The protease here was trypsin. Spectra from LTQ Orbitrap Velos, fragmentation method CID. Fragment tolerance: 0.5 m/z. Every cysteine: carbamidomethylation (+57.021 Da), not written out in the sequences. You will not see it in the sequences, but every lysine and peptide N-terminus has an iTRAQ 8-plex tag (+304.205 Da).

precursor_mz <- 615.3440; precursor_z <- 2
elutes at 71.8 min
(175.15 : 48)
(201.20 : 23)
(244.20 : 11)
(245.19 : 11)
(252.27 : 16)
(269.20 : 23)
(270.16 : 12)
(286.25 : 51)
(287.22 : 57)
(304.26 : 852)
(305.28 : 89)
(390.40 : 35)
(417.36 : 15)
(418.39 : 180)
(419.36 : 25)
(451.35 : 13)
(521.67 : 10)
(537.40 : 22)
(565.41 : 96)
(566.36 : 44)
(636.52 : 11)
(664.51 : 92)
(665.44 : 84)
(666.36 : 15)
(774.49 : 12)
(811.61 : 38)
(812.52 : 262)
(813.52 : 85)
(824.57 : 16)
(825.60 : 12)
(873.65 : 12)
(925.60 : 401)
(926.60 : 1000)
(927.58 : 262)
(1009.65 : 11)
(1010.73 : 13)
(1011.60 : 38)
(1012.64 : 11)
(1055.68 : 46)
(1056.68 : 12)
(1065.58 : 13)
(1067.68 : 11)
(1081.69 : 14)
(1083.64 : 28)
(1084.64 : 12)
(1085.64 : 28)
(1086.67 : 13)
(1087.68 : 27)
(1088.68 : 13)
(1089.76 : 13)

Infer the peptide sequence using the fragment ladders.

A neutral mass of 1228.673 Da follows from the precursor at m/z 615.3440 with charge 2+.

y fragments, read from the C-terminus, starting with one water and one proton (19.018):
y1 175.15: +156.13 = R
y2 304.26: +129.11 = E
y ion 665.44: +361.18 = a gap that this step does not resolve
y ion 812.52: +147.08 = F
Step from the final y ion to the whole peptide (MH+): 417.16 = L/I with the terminal +304.21

The b series goes from the N-terminus, and its starting value is a proton (1.007):
b1 418.39: +417.38 = L/I with the terminal +304.21
b2 565.41: +147.02 = F
b3 664.51: +99.10 = V
b4 811.61: +147.10 = F
b5 926.60: +114.99 = D
b6 1055.68: +129.08 = E
The whole peptide (MH+ - H2O) lies 155.99 above the last b ion, matching R

Record: peptide LFVFDER, matched; mass 1228.676 Da, calculated. The steps do not tell L from I, so the letters chosen there are not shown by the ladders.

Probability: 0.99
Matched peaks:
m/z 175.15: y1
m/z 304.26: y2
m/z 665.44: y5
m/z 812.52: y6
m/z 418.39: b1
m/z 565.41: b2
m/z 664.51: b3
m/z 811.61: b4
m/z 926.60: b5
m/z 1055.68: b6
m/z 286.25: y2-H2O
m/z 287.22: y2-NH3
m/z 390.40: a1
m/z 537.40: a2
m/z 666.36: y5 iso1
m/z 813.52: y6 iso1
m/z 927.58: b5 iso1
m/z 1056.68: b6 iso1